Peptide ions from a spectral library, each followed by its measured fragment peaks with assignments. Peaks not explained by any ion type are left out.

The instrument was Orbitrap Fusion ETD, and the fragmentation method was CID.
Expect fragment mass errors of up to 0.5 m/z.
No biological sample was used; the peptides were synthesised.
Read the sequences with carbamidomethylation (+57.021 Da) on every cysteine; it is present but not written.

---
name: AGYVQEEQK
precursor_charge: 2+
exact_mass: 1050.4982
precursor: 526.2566
mz_values: [292.1, 363.2, 391.2, 404.2, 462.3, 491.0, 502.3, 515.4, 517.0, 519.4, 520.4, 533.3, 643.4, 644.3, 661.4, 662.3, 760.4, 761.4, 777.4, 905.4, 923.4]
intensity_values: [20, 12, 17, 6, 27, 10, 6, 9, 100, 13, 5, 16, 5, 5, 50, 14, 30, 8, 6, 13, 8]
annotation: ["b3", "a4", "b4", "y3", "y7(2+)", "y8(2+)", "b5-NH3", "y4-H2O", "precursor-H2O(2+)", "b5", "b5 13C", "y4", "y5-H2O", "y5-NH3", "y5", "y5 13C", "y6", "y6 13C", "b7", "b8", "y7"]
Chance of being right: 99%